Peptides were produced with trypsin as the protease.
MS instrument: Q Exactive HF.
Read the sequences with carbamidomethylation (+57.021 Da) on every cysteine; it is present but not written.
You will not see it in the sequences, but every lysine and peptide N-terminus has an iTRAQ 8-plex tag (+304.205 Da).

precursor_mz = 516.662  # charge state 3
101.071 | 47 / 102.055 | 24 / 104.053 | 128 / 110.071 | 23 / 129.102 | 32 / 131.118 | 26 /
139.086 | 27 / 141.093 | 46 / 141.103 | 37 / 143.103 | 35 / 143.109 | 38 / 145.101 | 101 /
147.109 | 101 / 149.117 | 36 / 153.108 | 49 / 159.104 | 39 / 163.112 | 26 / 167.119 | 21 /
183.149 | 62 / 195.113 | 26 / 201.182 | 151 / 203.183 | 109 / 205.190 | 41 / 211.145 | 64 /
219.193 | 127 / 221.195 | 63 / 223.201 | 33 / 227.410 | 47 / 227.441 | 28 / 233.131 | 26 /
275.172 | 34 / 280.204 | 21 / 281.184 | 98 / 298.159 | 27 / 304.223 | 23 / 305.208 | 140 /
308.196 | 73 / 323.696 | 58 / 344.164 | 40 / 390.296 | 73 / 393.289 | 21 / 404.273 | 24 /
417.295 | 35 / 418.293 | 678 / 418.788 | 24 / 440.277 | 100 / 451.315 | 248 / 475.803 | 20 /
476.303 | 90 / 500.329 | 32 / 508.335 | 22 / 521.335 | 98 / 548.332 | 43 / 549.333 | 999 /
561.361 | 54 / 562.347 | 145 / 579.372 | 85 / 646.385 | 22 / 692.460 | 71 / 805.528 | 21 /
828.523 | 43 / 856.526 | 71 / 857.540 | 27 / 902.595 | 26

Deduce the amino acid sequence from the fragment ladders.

The precursor ion (m/z 516.662, charge 3+) has a neutral mass of 1546.964 Da.

y ladder, read from the C-terminal end, beginning with water plus a proton (19.018):
y1 451.315: +432.297 = K(+304.21)
y2 579.372: +128.057 = Q
y3 692.460: +113.088 = L/I
y4 805.528: +113.068 = L/I
y5 902.595: +97.067 = P
Taking the last y ion from MH+ leaves 645.38 = a gap, left open

b ladder, read from the N-terminal end, beginning with a proton (1.007):
b1 418.293: +417.286 = L/I with the terminal +304.21
b2 549.333: +131.040 = M
b3 646.385: +97.052 = P
b5 856.526: +210.141 = a gap that may be L/I + P (this step gives no order)
What is left from the last b ion to MH+ less water: 673.43 = a gap, left open

The peptide comes out as LMPPLIQK, calculated mass 1546.973 Da. The ladders do not distinguish L from I.

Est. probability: 0.99
Interpreted peaks: 101.07 -> immonium Q, 104.05 -> immonium M, 167.12 -> internal PP-CO, 183.15 -> internal PL-CO, 195.11 -> internal PP, 211.15 -> internal PL, 305.21 -> tag ion, 308.20 -> internal PPL, 390.30 -> a1, 418.29 -> b1, 451.32 -> y1, 500.33 -> y6++, 521.34 -> a2, 549.33 -> b2, 561.36 -> y2-H2O, 562.35 -> y2-NH3, 579.37 -> y2, 646.39 -> b3, 692.46 -> y3, 805.53 -> y4, 828.52 -> a5, 856.53 -> b5, 902.60 -> y5